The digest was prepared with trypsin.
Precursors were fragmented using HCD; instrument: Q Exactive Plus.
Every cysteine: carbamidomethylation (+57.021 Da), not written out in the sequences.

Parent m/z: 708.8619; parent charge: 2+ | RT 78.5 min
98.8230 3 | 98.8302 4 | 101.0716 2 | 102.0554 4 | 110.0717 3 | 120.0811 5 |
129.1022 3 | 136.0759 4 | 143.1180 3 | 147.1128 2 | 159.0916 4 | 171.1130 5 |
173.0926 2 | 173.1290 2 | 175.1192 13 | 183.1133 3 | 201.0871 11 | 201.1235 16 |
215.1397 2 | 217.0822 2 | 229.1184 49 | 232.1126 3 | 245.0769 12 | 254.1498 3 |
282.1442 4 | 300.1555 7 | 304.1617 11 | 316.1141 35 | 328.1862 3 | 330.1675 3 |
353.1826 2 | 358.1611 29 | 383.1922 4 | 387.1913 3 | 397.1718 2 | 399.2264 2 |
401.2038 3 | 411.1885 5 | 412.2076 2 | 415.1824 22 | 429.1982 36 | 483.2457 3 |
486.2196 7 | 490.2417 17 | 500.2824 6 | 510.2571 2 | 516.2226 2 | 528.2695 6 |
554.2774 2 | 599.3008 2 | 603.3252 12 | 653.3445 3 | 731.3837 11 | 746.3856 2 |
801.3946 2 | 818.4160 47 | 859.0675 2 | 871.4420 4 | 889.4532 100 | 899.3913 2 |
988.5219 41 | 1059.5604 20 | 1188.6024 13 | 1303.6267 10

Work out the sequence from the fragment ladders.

With a charge of 2+, the precursor at m/z 708.8619 amounts to 1415.709 Da as a neutral molecule.

Reading the y ions from the C-terminus, with water plus a proton (19.018) as the start:
y1 175.1192: +156.1014 = R
y2 304.1617: +129.0425 = E
y3 490.2417: +186.0800 = W
y4 603.3252: +113.0835 = L/I
y5 731.3837: +128.0585 = Q
y6 818.4160: +87.0323 = S
y7 889.4532: +71.0372 = A
y8 988.5219: +99.0687 = V
y9 1059.5604: +71.0385 = A
y10 1188.6024: +129.0420 = E
y11 1303.6267: +115.0243 = D
Delta (MH+ - last y): 113.09 = L/I

For the b series, read from the N-terminus and start from a proton (1.007):
b2 229.1184: +228.1111 = possibly D + L/I, or E + V, or M + P (order not shown)
b3 358.1611: +129.0427 = E
b4 429.1982: +71.0371 = A
b5 528.2695: +99.0713 = V
b6 599.3008: +71.0313 = A

For the matched peptide, IDEAVASQLWER, the calculated mass is 1415.704 Da. Note that the steps do not separate L from I.

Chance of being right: 0.99
Fragment matches: {"y1": 175.12, "y2": 304.16, "y3": 490.24, "y4": 603.33, "y5": 731.38, "y6": 818.42, "y7": 889.45, "y8": 988.52, "y9": 1059.56, "y10": 1188.60, "y11": 1303.63, "b2": 229.12, "b3": 358.16, "b4": 429.20, "b5": 528.27, "b6": 599.30, "y6-NH3": 801.39, "y7-H2O": 871.44, "b4-H2O": 411.19, "b5-H2O": 510.26, "a2": 201.12, "a3": 330.17, "a4": 401.20, "AV-CO internal": 143.12, "AV internal": 171.11, "EA-CO internal": 173.09, "EA internal": 201.09, "DE-CO internal": 217.08, "DE internal": 245.08, "EAV-H2O internal": 282.14, "EAV internal": 300.16, "DEA internal": 316.11, "DEAV internal": 415.18, "imm(Q)": 101.07, "imm(E)": 102.06, "imm(W)": 159.09}